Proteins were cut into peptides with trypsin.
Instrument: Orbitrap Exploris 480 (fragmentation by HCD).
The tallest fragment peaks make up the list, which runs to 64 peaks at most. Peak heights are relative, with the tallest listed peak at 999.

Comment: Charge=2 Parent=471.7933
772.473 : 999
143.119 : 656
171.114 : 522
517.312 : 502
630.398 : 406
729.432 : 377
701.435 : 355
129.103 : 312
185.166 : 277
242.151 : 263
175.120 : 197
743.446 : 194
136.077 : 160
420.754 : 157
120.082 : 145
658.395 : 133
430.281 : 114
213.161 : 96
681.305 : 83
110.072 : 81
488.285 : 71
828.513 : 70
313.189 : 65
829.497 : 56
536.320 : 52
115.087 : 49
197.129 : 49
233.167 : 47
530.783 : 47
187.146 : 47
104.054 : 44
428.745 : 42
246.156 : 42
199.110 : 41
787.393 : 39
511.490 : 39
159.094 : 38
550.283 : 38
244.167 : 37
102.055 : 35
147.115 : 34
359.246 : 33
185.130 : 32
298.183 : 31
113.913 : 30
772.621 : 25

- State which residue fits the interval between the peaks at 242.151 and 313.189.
  The residue matching the gap of 71.038 is alanine (A), residue mass 71.037.

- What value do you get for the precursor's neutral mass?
  By the relation M = (m/z − 1.00728) × 2, M is 941.572 Da.

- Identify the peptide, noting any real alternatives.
  AVAALSALAR
Estimated probability: 0.99

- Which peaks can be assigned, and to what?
  y(1)	175.120
y(2)	246.156
y(3)	359.246
y(4)	430.281
y(5)	517.312
y(6)	630.398
y(7)	701.435
y(8)	772.473
b(2)	171.114
b(3)	242.151
b(4)	313.189
a(2)	143.119
internal AL	185.130